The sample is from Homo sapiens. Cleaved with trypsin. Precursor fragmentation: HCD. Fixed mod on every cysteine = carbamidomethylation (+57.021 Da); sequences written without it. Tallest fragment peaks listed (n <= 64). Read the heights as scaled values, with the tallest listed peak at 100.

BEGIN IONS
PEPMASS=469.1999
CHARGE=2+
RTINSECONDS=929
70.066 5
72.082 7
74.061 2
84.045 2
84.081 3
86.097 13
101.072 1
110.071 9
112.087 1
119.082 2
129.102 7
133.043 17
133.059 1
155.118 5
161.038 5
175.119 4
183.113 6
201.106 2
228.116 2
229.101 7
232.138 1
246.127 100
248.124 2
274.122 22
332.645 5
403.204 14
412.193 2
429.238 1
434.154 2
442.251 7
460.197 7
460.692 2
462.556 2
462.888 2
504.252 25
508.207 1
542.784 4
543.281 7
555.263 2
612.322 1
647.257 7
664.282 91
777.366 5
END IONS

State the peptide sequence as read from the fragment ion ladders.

The precursor ion at m/z 469.1999 carries charge 2+, so its neutral mass is 936.385 Da.

y ladder as read from the C-terminus, with water plus a proton (19.018) as the base:
y1 175.119: +156.101 = R
y2 232.138: +57.019 = G
y4 403.204: +171.066 = tentatively G + N, order unknown
y5 504.252: +101.048 = T
y6 664.282: +160.030 = C(+57.02)
y7 777.366: +113.084 = L/I
What remains between the final y ion and the whole peptide (MH+)? 160.03 = C(+57.02)

The b-ion series, read from the N-terminus, with a start of 1.007 (one proton):
b2 274.122: +273.115 = tentatively C(+57.02) + L/I, or S + W, order unknown
b3 434.154: +160.032 = C(+57.02)

Combined: CLCT[171.066 Da]GR. These steps give only the mass of each gap. Leu and Ile weigh the same, so both are written L.

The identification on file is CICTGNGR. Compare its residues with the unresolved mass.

Gap 171.066 -> GN (171.064)
The whole peptide comes to 936.391 Da, against 936.385 measured.

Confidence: near certain
Fragment matches:
mz,ion
175.12,y1
232.14,y2
403.20,y4
504.25,y5
664.28,y6
332.65,y6++
777.37,y7
274.12,b2
434.15,b3
647.26,y6-NH3
133.04,a1
246.13,a2
460.20,precursor-H2O++
460.69,precursor-NH3++
74.06,immonium T
86.10,immonium L/I
112.09,immonium R-NH3